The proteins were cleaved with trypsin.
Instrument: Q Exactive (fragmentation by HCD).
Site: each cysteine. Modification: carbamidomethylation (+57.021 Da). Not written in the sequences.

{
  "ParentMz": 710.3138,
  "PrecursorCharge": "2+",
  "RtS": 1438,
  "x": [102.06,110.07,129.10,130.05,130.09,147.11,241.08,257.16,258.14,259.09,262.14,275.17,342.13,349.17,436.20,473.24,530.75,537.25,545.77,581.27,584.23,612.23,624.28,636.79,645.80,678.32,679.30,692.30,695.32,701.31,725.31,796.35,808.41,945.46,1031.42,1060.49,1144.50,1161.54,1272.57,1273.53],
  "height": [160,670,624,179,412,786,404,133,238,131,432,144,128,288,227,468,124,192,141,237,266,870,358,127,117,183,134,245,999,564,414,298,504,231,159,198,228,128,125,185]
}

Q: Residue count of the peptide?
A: 13 residues long.

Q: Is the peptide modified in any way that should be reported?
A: Yes. Modification list: acetylation on the N-terminus.

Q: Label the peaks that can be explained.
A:
y(1) 147.11
y(2) 262.14
y(3) 349.17
y(4) 436.20
y(5) 537.25
y(6) 624.28
y(7) 695.32
y(8) 808.41
y(9) 945.46
y(9)^2+ 473.24
y(10) 1060.49
y(10)^2+ 530.75
y(11) 1161.54
y(11)^2+ 581.27
y(12)^2+ 645.80
b(1) 130.05
b(2) 259.09
b(5) 612.23
b(6) 725.31
b(7) 796.35
b(12) 1273.53
y(1)-18 129.10
y(1)-17 130.09
y(11)-17 1144.50
y(12)-18 1272.57
y(12)-18^2+ 636.79
b(2)-18 241.08
b(3)-18 342.13
a(1) 102.06
a(5) 584.23
parent-18^2+ 701.31
imm(H) 110.07

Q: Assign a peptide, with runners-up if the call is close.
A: (+42.01)-SETDHIASTSSDK (near certain)

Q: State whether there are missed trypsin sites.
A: It has none.

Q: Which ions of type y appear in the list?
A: y1, y2, y3, y4, y5, y6, y7, y8, y9, y10, y11 and y12.